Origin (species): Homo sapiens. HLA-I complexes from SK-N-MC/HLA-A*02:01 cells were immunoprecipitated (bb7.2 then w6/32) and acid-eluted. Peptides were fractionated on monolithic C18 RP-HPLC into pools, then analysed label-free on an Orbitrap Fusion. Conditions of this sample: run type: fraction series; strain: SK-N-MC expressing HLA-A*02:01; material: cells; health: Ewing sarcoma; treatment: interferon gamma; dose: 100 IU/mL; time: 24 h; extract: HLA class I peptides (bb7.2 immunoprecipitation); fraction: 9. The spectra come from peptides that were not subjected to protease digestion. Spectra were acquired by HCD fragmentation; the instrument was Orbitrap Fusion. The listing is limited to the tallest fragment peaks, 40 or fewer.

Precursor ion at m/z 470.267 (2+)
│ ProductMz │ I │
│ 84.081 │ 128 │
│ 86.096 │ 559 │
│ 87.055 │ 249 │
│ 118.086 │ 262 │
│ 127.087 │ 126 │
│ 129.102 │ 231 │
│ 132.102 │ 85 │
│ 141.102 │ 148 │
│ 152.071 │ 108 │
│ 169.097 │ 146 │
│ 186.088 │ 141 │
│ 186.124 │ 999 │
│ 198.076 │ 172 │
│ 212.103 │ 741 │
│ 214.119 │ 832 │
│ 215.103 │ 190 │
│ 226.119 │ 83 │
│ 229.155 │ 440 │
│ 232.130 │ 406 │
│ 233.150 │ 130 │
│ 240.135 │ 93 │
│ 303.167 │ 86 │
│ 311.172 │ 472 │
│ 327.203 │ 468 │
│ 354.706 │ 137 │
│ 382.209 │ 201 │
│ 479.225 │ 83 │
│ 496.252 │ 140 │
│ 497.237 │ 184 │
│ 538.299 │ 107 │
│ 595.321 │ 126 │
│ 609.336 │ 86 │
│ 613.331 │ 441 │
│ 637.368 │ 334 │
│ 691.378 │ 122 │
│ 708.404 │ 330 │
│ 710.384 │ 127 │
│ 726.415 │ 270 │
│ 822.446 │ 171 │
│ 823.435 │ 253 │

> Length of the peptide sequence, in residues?
9 amino acid residues.

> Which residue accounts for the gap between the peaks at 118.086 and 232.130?
Observed difference: 114.044. Matching residue: asparagine (N). Residue mass: 114.043.

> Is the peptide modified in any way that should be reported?
No, none.

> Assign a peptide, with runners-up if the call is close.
{"NVIPNVANV": 0.99}

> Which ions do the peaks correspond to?
186.124 -> a2, 214.119 -> b2, 212.103 -> internal-PN, 86.096 -> Imm-L/I, 311.172 -> internal-PNV, 327.203 -> b3, 613.331 -> y6, 232.130 -> y2, 637.368 -> b6, 708.404 -> b7, 726.415 -> y7, 118.086 -> y1, 87.055 -> a1, 382.209 -> internal-PNVA, 215.103 -> y2-NH3, 822.446 -> b8, 186.088 -> internal-AN, 496.252 -> internal-PNVAN, 691.378 -> b7-NH3, 538.299 -> b5, 303.167 -> y3